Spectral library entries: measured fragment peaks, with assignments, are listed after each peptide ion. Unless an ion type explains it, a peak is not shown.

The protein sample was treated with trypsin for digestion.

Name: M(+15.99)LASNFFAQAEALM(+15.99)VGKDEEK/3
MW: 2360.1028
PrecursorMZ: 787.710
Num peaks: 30
120.081 23 imm. F
129.101 40 y1-H2O
197.128 12 b2-CH4SO
233.132 83 a2
261.127 50 b2
268.166 10 b3-CH4SO
276.155 8 y2
332.162 34 b3
349.151 11 internal-SNF
520.227 10 y4
668.318 100 y12²⁺
705.338 41 y6
804.409 22 y7
887.445 15 y8-CH4SO
951.447 20 y8
1064.526 16 y9
1071.567 12 y10-CH4SO
1098.521 13 y20-H2O²⁺
1135.561 22 y10
1264.613 22 y11
1271.644 14 y12-CH4SO
1335.648 28 y12
1463.702 12 y13
1534.741 43 y14
1681.815 31 y15
1828.869 15 y16
1942.925 13 y17
2029.951 31 y18
2036.992 17 y19-CH4SO
2100.988 36 y19
Match confidence: 0.99